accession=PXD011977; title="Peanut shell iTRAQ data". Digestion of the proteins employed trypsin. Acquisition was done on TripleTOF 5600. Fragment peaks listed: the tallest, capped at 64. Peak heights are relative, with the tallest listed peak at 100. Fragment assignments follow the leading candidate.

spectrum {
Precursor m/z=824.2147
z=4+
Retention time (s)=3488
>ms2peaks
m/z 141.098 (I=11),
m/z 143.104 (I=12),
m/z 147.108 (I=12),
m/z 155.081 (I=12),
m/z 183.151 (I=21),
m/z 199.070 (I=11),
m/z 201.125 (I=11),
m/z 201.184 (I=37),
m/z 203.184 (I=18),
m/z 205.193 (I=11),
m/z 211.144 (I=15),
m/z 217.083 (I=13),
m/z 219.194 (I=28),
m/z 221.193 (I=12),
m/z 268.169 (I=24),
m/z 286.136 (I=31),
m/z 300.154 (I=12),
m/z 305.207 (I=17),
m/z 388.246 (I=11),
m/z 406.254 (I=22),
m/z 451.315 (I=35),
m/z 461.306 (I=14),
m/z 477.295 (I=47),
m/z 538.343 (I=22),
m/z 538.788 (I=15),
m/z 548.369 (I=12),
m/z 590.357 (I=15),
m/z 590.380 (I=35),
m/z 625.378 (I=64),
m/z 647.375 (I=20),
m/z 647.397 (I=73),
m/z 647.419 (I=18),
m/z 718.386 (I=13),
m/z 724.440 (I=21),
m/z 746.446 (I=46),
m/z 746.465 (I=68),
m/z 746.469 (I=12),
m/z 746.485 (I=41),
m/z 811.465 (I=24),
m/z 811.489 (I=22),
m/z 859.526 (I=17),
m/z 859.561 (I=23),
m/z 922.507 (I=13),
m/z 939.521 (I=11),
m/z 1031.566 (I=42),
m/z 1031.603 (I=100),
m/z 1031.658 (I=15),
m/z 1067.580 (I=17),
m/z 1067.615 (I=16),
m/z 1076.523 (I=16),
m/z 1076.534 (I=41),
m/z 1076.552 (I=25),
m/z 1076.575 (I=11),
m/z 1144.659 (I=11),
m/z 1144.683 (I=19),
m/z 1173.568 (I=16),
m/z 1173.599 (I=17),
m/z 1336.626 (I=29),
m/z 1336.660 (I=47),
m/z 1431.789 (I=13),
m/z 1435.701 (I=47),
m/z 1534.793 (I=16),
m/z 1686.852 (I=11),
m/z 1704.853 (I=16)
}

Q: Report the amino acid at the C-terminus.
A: K, that is, lysine.

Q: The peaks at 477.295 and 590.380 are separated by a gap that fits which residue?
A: Subtraction gives 113.085, which matches the residue mass of leucine or isoleucine (L/I) (113.084).

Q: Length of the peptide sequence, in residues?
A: Length: 28 residues.

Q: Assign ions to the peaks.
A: 451.315 (y1), 538.343 (y2), 625.378 (y3), 724.440 (y4), 811.489 (y5), 939.521 (y6), 1067.615 (y7), 647.375 (y9(2+)), 406.254 (b1), 477.295 (b2), 590.380 (b3), 647.397 (b4), 746.469 (b5), 859.561 (b6), 1031.603 (b8), 1144.683 (b9), 1431.789 (b12), 922.507 (y6-NH3), 1031.566 (y18-NH3(2+)), 286.136 (internal-LGD), 300.154 (internal-DLA)

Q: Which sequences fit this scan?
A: (itraq8)-TAIGVLGDLADTLGSSAGPLIQQSVSSK(itraq8) - 99%